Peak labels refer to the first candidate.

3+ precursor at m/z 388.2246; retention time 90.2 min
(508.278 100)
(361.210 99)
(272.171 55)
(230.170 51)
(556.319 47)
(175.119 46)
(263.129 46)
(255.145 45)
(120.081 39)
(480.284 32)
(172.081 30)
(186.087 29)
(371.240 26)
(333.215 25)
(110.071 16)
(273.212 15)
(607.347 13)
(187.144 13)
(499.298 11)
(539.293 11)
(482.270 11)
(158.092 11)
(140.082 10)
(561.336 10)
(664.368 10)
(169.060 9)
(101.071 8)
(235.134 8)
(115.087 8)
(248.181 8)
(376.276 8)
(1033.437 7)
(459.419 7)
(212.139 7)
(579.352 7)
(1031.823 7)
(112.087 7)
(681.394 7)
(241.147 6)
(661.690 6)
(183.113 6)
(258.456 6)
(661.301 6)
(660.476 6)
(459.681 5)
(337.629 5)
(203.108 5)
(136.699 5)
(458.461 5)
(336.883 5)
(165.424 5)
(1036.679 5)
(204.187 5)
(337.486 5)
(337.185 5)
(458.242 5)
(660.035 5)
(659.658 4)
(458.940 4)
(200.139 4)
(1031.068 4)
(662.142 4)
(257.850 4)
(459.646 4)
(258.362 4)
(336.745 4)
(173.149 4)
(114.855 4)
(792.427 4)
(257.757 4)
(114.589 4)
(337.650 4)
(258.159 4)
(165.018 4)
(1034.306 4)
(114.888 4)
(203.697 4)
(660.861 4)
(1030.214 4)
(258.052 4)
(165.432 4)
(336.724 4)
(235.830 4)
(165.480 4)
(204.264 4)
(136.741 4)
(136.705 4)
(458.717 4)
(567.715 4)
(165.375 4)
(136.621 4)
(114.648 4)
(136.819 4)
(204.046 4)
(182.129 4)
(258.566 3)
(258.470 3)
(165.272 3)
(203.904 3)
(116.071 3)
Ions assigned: y1 +R 175.119; y2 +P 272.171; y3 +V 371.240; y4 +Q 499.298; y5 +G 556.319; b1 +[TMT6plex]-M 361.210; b2 +F 508.278; b3 +V 607.347; b4 +G 664.368; b5 +Q 792.427; y1-NH3 158.092; y2-NH3 255.145; y4-NH3 482.270; y5-NH3 539.293; a1 333.215; a2 480.284; a3 579.352; int GQ 186.087; imm(Q) 101.071; imm(R-NH3) 112.087; imm(F) 120.081; whole tag 230.170
Assignment: [TMT6plex]-MFVGQVPR (99%)
Formula: C50[13C]4H88N13[15N]O12S
Precursor error: -1.0 ppm
Bonds covered: 7 of 7
Protein match: CUGBP Elav-like family member 1 (Celf1, P28659)
Position in protein: 18-25
Protein's organism: Mus musculus
Residues the ladder does not order: none

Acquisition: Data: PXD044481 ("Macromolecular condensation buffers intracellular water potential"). The sample was sourced from Mus musculus. The sample: material: primary lung fibroblasts; tmt channels: control, hypoosmotic, hyperosmotic, low temperature, high temperature (duplicates) mixed in one run. The proteins underwent trypsin digestion. The measurements used Q Exactive as the mass spectrometer and HCD for fragmentation.